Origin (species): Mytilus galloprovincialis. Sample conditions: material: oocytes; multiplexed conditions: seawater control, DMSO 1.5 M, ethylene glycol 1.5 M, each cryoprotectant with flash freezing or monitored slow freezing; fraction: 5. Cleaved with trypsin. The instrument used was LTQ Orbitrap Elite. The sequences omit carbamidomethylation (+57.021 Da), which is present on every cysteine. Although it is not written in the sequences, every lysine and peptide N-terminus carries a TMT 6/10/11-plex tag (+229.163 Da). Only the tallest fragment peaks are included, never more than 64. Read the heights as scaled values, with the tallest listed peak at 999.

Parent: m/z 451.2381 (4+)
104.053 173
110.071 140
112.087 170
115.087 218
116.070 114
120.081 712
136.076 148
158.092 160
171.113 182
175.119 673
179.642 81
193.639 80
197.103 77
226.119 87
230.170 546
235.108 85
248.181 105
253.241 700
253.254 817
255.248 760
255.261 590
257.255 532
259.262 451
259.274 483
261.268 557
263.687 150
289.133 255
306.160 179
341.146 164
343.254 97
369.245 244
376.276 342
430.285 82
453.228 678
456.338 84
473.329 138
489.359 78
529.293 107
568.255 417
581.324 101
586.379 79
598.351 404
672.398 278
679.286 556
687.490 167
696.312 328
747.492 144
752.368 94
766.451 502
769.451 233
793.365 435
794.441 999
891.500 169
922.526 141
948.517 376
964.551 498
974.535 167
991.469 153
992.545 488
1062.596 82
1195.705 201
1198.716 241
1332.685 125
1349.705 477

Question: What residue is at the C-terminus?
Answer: Arginine, symbol R.

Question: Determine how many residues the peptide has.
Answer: Residues: 13.

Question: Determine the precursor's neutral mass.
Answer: The neutral mass is 1800.923 Da, from (m/z − 1.00728) × 4.

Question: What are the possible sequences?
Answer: RPDGRPTPQDFMR
ID confidence: high, 99%
Next best: none

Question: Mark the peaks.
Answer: 794.441 is b5-NH3, 120.081 is F immonium, 453.228 is y3, 175.119 is y1, 679.286 is y5-NH3, 230.170 is tag ion, 992.545 is b7-NH3, 1349.705 is b10, 793.365 is y6, 568.255 is y4, 598.351 is b3, 696.312 is y5, 289.133 is y2-NH3, 306.160 is y2, 104.053 is M immonium, 112.087 is R-NH3 immonium, 891.500 is b6-NH3, 341.146 is PQD internal, 158.092 is y1-NH3, 991.469 is y8, 1332.685 is b10-NH3, 581.324 is b3-NH3, 193.639 is b1²⁺

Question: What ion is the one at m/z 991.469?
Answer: Ion: y8. m/z: 991.469. Corresponds to the last 8 residues (PTPQDFMR), charge 1+.